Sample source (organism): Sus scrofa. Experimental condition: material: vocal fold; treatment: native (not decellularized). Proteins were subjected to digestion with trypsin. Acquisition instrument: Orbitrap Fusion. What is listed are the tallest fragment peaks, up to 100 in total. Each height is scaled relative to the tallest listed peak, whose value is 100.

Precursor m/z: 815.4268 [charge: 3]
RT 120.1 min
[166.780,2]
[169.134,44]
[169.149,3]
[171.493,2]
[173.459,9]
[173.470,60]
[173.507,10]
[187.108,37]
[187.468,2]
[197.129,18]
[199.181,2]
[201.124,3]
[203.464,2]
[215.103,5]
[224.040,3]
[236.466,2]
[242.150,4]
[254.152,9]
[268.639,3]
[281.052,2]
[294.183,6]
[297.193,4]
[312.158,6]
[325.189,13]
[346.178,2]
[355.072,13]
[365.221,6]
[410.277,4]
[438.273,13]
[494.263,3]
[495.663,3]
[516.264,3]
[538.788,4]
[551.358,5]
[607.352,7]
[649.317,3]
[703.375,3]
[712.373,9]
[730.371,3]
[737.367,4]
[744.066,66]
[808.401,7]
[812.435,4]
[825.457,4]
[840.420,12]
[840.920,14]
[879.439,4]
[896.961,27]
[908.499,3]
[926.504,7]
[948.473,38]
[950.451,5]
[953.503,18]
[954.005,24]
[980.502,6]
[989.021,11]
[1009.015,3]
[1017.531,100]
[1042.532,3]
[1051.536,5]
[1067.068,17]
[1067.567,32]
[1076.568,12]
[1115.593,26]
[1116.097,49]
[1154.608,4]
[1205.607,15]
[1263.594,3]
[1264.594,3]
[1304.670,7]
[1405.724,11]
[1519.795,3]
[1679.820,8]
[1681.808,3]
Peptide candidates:
#1 DVPVGAIIC[+58.0055]ITVEKPEDIEAFK (99%)
Modified residues: carboxymethylation on C9
Chemical formula: C110H178N24O36S
Precursor mass error: +1.2 ppm
Bonds covered: 16 of 21
Observed mass: 2443.259 Da
Order taken from the database: D1-V2, C9-I10, P15-D17, F21-K22
Fragment ions: y2 at 294.18 | y3 at 365.22 | y4 at 494.26 | y5 at 607.35 | y8 at 948.47 | y9 at 1076.57 | y9(2+) at 538.79 | y10 at 1205.61 | y11 at 1304.67 | y12 at 1405.72 | y12(2+) at 703.38 | y14 at 1679.82 | y14(2+) at 840.42 | y15(2+) at 896.96 | y16(2+) at 953.50 | y17(2+) at 989.02 | y18(2+) at 1017.53 | y19(2+) at 1067.07 | y20(2+) at 1115.59 | y20(3+) at 744.07 | b2 at 215.10 | b3 at 312.16 | y17-NH3(2+) at 980.50 | y18-NH3(2+) at 1009.02 | a2 at 187.11 | VP-CO internal at 169.13 | VP internal at 197.13 | TV internal at 201.12 | GAI internal at 242.15 | PVG internal at 254.15 | PVGA internal at 325.19 | PVGAI internal at 438.27 | PVGAII internal at 551.36 | y14(2+) isotope at 840.92 | y16(2+) isotope at 954.01 | y19(2+) isotope at 1067.57 | y20(2+) isotope at 1116.10